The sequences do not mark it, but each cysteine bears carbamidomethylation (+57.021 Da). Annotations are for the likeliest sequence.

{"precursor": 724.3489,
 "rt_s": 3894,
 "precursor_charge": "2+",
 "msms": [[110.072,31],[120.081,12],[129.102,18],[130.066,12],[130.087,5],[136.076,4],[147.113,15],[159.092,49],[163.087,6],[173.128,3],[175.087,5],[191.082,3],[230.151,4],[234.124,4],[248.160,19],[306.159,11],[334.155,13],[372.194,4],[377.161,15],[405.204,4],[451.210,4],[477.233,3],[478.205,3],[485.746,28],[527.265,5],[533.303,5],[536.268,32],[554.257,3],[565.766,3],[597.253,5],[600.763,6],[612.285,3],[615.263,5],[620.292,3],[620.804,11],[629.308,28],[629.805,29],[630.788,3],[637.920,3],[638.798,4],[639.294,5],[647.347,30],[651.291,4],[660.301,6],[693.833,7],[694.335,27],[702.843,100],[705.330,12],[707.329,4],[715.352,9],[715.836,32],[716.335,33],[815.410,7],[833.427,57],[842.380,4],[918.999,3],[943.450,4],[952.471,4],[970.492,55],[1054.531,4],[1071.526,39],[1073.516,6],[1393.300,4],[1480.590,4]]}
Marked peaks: [(147.113, "y1 +K"), (248.160, "y2 +T"), (533.303, "y4 +RE"), (647.347, "y5 +N"), (833.427, "y6 +W"), (970.492, "y7 +H"), (485.746, "y7²⁺"), (1071.526, "y8 +T"), (536.268, "y8²⁺"), (629.308, "y9²⁺ +W"), (191.082, "b1 +[+43.0058]-F"), (377.161, "b2 +W"), (478.205, "b3 +T"), (615.263, "b4 +H"), (600.763, "b8²⁺"), (651.291, "b9²⁺ +T"), (129.102, "y1-H2O"), (130.087, "y1-NH3"), (230.151, "y2-H2O"), (815.410, "y6-H2O"), (952.471, "y7-H2O"), (477.233, "y7-NH3²⁺"), (527.265, "y8-H2O²⁺"), (620.292, "y9-H2O²⁺"), (620.804, "y9-NH3²⁺"), (597.253, "b4-H2O"), (163.087, "a1"), (715.352, "p-H2O²⁺"), (715.836, "p-NH3²⁺"), (110.072, "imm H"), (120.081, "imm F"), (159.092, "imm W"), (629.805, "y9²⁺+i"), (716.335, "p-NH3²⁺+i")]
Top hit: [+43.0058]-FWTHWNRETK [99%]
PTMs: carbamylation on the N-terminus; Precursor mass error: +2.7 ppm; Intensity explained: 69%; Protein match: Splicing factor 3A subunit 2 (SF3A2, Q15428); Position in protein: 195-204; Observed mass: 1446.683 Da

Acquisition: The analysed material came from Homo sapiens. Digestion protease: trypsin. Method used for fragmentation: HCD.